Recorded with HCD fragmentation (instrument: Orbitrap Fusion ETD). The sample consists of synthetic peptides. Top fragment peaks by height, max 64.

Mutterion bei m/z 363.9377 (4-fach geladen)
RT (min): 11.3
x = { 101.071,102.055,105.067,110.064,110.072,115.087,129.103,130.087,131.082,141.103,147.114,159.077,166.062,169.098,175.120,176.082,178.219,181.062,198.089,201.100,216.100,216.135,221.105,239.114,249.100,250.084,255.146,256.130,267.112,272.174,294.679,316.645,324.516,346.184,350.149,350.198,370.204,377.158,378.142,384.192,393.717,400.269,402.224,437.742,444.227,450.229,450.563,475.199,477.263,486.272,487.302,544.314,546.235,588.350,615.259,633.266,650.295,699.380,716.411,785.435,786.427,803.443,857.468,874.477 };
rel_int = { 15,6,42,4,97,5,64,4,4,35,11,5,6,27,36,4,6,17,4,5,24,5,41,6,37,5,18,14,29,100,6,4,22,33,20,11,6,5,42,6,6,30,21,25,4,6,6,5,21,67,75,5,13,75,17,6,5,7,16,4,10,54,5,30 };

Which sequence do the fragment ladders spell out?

Precursor record: m/z 363.9377 | charge 4+ | neutral mass 1451.722 Da.

y ions, from the C-terminus, starting at water plus a proton (19.018):
y1 175.120: +156.102 = R
y2 272.174: +97.054 = P
y3 400.269: +128.095 = K
y4 487.302: +87.033 = S
y5 588.350: +101.048 = T
y6 716.411: +128.061 = Q
y7 803.443: +87.032 = S
y8 874.477: +71.034 = A
Subtracting the last y ion from MH+: 578.25 = a stretch of undetermined residues

b-ion series, N-terminus onward, starting at 1.007 (a proton):
b2 216.100: +215.093 = perhaps N + T, or Q + S (order unknown)
b? 650.295: +434.195 = a stretch of undetermined residues

Between the cleavages of b 216.100 and y 874.477, by the precursor mass: 363.16 = a stretch of undetermined residues

That gives [215.093][363.16]ASQTSKPR; these steps do not settle the rest.

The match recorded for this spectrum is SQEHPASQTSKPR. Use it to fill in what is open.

SQ accounts for the 215.093 gap (calc. 215.091).
EHP accounts for the 363.16 gap (calc. 363.154).
The peptide's calculated mass is 1451.712 Da.

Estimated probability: 99%
Assignments:
| m/z | ion |
|---|---|
| 175.120 | y_1 |
| 272.174 | y_2 |
| 400.269 | y_3 |
| 487.302 | y_4 |
| 588.350 | y_5 |
| 294.679 | y_5²⁺ |
| 716.411 | y_6 |
| 803.443 | y_7 |
| 402.224 | y_7²⁺ |
| 874.477 | y_8 |
| 437.742 | y_8²⁺ |
| 486.272 | y_9²⁺ |
| 324.516 | y_9³⁺ |
| 370.204 | y_10³⁺ |
| 216.100 | b_2 |
| 650.295 | b_6 |
| 255.146 | y_2-NH3 |
| 699.380 | y_6-NH3 |
| 350.198 | y_6-NH3²⁺ |
| 785.435 | y_7-H2O |
| 393.717 | y_7-NH3²⁺ |
| 477.263 | y_9-H2O²⁺ |
| 198.089 | b_2-H2O |
| 633.266 | b_6-NH3 |
| 316.645 | b_6-H2O²⁺ |
| 131.082 | int. AS-CO |
| 141.103 | int. PA-CO |
| 159.077 | int. AS |
| 169.098 | int. PA |
| 216.135 | int. SK |
| 239.114 | int. EH-CO |
| 249.100 | int. EH-H2O |
| 256.130 | int. PAS |
| 267.112 | int. EH |
| 384.192 | int. PASQ |
| 101.071 | Imm-Q |
| 102.055 | Imm-E |
| 110.072 | Imm-H |